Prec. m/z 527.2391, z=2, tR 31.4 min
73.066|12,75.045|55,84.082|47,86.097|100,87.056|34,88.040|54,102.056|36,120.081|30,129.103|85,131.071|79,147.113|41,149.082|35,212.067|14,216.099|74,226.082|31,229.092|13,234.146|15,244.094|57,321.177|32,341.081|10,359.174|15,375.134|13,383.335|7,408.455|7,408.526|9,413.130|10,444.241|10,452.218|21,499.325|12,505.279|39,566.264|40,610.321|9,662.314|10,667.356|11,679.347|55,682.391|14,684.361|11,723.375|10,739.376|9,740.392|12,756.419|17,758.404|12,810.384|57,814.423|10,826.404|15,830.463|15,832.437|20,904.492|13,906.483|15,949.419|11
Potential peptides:
* NEMINMSSK - very high
Modifications: none
Chemical formula: C41H72N12O16S2
Monoisotopic mass: 1052.4631 Da
Mass error: +0.6 ppm
Cleavages seen: 7 of 8
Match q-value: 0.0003
Protein: Rhoptry neck protein 5 (PF3D7_0817700, C0H4V4)
Residues: 114-122
Taxon: Plasmodium falciparum
Measured neutral mass: 1052.464 Da
Order not fixed by the main ion series: N1-E2
Ions assigned: imm. K-NH3 at 84.08, imm. L/I at 86.10, a1 at 87.06, imm. E at 102.06, y1-H2O at 129.10, y1 at 147.11, a2 at 216.10, b2-H2O at 226.08, y2 at 234.15, b2 at 244.09, y3 at 321.18, MIN internal at 359.17, b3 at 375.13, y4 at 452.22, y5 at 566.26, y6-NH3 at 662.31, y6 at 679.35, y7 at 810.38

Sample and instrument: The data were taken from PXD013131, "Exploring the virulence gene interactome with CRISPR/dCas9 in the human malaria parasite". The analysed material came from Plasmodium falciparum 3D7. Formaldehyde cross-linked ring-stage parasites, nuclear chromatin sonicated, anti-HA immunoprecipitation of dCas9-3HA, on-bead trypsin/LysC digestion, C18 StageTip desalting; nanoLC-MS/MS data-dependent label-free on Q Exactive HF-X. Experimental condition: strain: 3D7. The peptides result from digestion with trypsin. The peptide ions were fragmented by HCD; the mass spectrometer was Q Exactive HF-X.